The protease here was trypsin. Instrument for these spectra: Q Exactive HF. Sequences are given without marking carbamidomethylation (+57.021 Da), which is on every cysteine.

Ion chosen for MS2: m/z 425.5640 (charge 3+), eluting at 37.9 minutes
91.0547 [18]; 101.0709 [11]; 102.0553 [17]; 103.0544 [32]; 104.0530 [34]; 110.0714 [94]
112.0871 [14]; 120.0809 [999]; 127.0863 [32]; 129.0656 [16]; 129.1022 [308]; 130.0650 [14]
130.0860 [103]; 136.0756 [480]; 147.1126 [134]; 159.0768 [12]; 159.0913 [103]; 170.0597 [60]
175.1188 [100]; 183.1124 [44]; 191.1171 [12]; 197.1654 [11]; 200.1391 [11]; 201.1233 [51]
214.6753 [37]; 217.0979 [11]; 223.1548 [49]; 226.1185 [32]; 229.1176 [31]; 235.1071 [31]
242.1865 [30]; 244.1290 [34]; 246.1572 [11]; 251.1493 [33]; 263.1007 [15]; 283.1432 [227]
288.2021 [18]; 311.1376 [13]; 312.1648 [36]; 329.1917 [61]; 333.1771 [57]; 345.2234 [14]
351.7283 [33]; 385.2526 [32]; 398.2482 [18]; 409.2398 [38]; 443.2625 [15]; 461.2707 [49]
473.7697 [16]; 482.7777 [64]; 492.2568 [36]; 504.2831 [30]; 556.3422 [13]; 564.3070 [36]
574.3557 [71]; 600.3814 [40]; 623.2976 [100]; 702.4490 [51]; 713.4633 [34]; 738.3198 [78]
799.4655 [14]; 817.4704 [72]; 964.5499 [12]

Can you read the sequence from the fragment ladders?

The precursor, m/z 425.5640 with charge state 3+, has neutral mass 1273.670 Da.

y ions in order from the C-terminus, measured from water plus a proton (19.018):
y1 147.1126: +128.0948 = K
y? 333.1771: +186.0645 = perhaps W, or A + D, or E + G (order unknown)
y? 461.2707: +128.0936 = K
y? 574.3557: +113.0850 = L/I
y? 702.4490: +128.0933 = K
y? 817.4704: +115.0214 = D
y? 964.5499: +147.0795 = F
From the final y ion to the full peptide (MH+): 310.13 = perhaps F + Y (order unknown)

So far the sequence reads [310.13 Da]FDKLK[186.0645 Da]K, with masses in place of the unread parts. L stands for leucine or isoleucine, which have the same mass.

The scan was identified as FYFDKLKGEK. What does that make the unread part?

Gap 310.13 -> FY (310.132)
Gap 186.0645 -> GE (186.064)
Calculated mass 1273.671 Da; observed 1273.670 Da.

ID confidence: 0.99
Matched peaks: 120.0809 -> imm. F | 136.0756 -> imm. Y | 129.1022 -> y1-H2O | 283.1432 -> a2 | 147.1126 -> y1 | 130.0860 -> y1-NH3 | 817.4704 -> y7 | 574.3557 -> y5 | 482.7777 -> y8++ | 333.1771 -> y3 | 702.4490 -> y6 | 461.2707 -> y4 | 409.2398 -> y7++ | 564.3070 -> y9++ | 244.1290 -> int DK | 351.7283 -> y6++ | 235.1071 -> int FD-CO | 504.2831 -> int FDKL | 242.1865 -> int KL | 102.0553 -> imm. E | 473.7697 -> y8-H2O++ | 263.1007 -> int FD | 443.2625 -> y4-H2O | 799.4655 -> y7-H2O | 556.3422 -> y5-H2O | 311.1376 -> b2 | 964.5499 -> y8